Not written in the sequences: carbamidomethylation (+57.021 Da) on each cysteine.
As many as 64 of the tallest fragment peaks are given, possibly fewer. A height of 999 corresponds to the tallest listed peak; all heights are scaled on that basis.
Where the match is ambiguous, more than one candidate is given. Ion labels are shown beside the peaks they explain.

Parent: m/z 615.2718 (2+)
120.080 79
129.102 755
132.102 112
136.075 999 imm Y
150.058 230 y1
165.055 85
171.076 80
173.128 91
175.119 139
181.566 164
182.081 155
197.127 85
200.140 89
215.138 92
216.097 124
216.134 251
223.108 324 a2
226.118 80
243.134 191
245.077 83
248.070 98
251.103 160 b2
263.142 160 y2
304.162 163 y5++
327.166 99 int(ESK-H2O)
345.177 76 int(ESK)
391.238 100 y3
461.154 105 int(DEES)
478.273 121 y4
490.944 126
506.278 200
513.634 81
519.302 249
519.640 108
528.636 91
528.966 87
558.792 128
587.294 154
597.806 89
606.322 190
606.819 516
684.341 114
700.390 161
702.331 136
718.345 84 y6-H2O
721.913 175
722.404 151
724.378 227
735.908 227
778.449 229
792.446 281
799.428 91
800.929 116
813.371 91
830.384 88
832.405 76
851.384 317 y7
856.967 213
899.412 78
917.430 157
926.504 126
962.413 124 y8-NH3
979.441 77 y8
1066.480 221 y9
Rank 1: YSQDEESKIM (0.99)
Modified residues: none
Precursor mass error: +0.7 ppm
Cleavages seen: 8 of 9
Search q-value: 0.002
Protein: Calcium/calmodulin-dependent protein kinase type 1D (CAMK1D, Q8IU85)
Protein's organism: Homo sapiens
Neutral mass: 1228.529 Da
Termini: one end was not made by the enzyme
Order not shown by the fragments: D4-E5

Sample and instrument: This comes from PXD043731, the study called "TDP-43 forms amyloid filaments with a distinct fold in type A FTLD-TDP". Sample: Homo sapiens. Digestion was done with chymotrypsin. Acquisition details: instrument Orbitrap Eclipse, fragmentation HCD.